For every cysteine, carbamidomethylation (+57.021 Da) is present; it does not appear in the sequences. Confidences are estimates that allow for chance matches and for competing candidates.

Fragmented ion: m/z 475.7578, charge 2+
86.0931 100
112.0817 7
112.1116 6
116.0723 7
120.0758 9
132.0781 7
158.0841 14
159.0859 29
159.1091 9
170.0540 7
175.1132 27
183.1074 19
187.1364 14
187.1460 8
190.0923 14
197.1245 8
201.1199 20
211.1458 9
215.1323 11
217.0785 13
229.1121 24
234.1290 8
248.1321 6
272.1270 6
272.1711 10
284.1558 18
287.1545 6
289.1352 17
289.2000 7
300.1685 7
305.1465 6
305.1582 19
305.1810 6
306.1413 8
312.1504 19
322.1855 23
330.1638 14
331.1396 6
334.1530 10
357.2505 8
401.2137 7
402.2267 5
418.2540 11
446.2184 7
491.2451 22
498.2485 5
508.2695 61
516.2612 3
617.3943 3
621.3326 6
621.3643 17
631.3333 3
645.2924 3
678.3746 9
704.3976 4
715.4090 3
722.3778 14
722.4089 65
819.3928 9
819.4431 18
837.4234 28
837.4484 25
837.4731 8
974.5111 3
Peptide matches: {"IDTIWFR": 0.80, "LDTAEVFR": 0.15}
Measured neutral mass: 949.501 Da
Peak assignments (top candidate): [(201.1199, "a2+"), (305.1582, "y2-NH3+"), (312.1504, "b3-H2O+"), (322.1855, "y2+"), (330.1638, "b3+"), (491.2451, "y3-NH3+"), (508.2695, "y3+"), (704.3976, "y5-H2O+"), (722.4089, "y5+"), (837.4234, "y6+")]

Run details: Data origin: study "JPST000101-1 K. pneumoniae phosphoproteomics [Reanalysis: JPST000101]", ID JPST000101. The sample under study is from Klebsiella pneumoniae. The sample: extract: phosphopeptide enrichment. Proteolysis was carried out with trypsin. The mass spectrometer used for acquisition was TripleTOF 5600.